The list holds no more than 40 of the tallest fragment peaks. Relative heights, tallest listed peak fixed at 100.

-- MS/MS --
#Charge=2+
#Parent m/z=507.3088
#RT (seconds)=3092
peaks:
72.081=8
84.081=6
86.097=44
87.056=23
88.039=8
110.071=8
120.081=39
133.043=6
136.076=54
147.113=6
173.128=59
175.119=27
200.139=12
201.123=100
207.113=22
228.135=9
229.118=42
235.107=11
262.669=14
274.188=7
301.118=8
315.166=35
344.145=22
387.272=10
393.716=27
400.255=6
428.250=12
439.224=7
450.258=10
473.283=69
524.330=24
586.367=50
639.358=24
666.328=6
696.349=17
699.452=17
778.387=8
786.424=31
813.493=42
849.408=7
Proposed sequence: SLNLIGLQR
Chance of being right: 0.99
Chemical formula: C44H80N14O13
Theoretical neutral mass: 1012.6029 Da
Matched intensity: 54%
Backbone bonds with an ion: 5 of 8
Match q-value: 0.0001
From protein: Acyl-[acyl-carrier-protein]--UDP-N-acetylglucosamine O-acyltransferase (lpxA, Q55746)
Organism: Synechocystis sp.
Observed mass: 1012.603 Da
Residues whose order the peaks leave open: S1-L2, G6-Q8
Marked peaks:
m/z 86.097: immonium L/I
m/z 87.056: immonium N
m/z 173.128: a2
m/z 175.119: y1
m/z 200.139: int. LN-CO
m/z 201.123: b2
m/z 228.135: int. LN
m/z 315.166: b3
m/z 400.255: a4
m/z 428.250: b4
m/z 473.283: y4
m/z 586.367: y5
m/z 699.452: y6
m/z 813.493: y7

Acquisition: The biological material was derived from Synechocystis sp. PCC 6803 substr. GT-S. Protease used: trypsin. Note that the instrument was Q Exactive HF.